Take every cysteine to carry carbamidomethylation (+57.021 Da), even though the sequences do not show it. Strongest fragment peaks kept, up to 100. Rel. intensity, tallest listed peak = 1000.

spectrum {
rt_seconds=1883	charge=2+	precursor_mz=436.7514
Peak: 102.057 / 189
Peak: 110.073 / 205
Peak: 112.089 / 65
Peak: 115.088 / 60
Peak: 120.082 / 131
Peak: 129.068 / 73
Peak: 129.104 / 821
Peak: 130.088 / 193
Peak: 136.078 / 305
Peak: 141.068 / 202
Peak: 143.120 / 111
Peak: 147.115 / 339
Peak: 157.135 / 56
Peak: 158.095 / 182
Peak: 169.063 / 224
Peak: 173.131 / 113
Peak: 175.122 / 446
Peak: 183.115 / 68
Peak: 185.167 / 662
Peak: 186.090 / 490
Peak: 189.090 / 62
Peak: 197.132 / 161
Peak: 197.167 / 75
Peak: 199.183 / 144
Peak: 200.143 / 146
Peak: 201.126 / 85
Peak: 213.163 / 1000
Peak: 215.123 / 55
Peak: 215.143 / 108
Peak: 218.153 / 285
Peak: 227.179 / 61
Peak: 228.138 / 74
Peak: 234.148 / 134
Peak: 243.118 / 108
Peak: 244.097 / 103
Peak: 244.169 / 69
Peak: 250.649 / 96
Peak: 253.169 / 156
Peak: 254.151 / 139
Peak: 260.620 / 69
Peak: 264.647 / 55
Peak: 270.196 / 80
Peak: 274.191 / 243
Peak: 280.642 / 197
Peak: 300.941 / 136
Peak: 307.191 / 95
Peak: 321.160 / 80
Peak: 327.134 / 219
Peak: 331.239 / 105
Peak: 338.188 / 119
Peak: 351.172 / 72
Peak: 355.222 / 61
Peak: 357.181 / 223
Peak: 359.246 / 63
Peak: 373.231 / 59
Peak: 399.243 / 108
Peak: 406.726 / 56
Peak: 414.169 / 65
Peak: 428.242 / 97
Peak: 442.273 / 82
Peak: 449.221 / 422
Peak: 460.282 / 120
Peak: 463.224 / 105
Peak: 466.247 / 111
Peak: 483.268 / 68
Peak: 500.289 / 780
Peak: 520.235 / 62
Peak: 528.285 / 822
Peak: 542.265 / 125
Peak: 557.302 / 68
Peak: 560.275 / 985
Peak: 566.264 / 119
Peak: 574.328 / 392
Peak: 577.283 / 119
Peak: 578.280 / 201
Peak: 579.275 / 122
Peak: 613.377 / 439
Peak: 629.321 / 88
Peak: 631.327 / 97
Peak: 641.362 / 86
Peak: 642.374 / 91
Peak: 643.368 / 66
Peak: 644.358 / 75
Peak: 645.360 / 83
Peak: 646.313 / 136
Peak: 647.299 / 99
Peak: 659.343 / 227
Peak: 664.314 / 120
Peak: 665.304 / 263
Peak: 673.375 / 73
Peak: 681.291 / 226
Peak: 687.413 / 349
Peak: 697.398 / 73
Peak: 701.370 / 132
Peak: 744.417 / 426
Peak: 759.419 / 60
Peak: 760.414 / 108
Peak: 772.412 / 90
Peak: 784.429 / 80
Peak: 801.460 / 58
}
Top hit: ANINEIAK 99%
Calculated monoisotopic mass: 871.4763 Da; Precursor error: +13.6 ppm; Matched intensity: 24%; Measured neutral mass: 871.488 Da; Order not shown by the fragments: none
Peak identities: 102.057 (imm. E); 129.104 (y1-H2O); 130.088 (y1-NH3); 147.115 (y1); 158.095 (a2); 169.063 (b2-NH3); 186.090 (b2); 200.143 (y2-H2O); 201.126 (y2-NH3); 218.153 (y2); 331.239 (y3); 428.242 (prec-NH3²⁺); 442.273 (y4-H2O); 460.282 (y4); 542.265 (b5); 557.302 (y5-NH3); 574.328 (y5); 687.413 (y6); 784.429 (y7-NH3); 801.460 (y7)

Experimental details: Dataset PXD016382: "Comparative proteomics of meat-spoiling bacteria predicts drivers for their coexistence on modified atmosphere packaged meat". Experimental condition: material: bacterial cells; medium: meat simulation medium; time: exponential growth phase. Enzyme used for proteolysis: trypsin. The mass spectrometer used was Q Exactive HF-X, with HCD as the fragmentation method.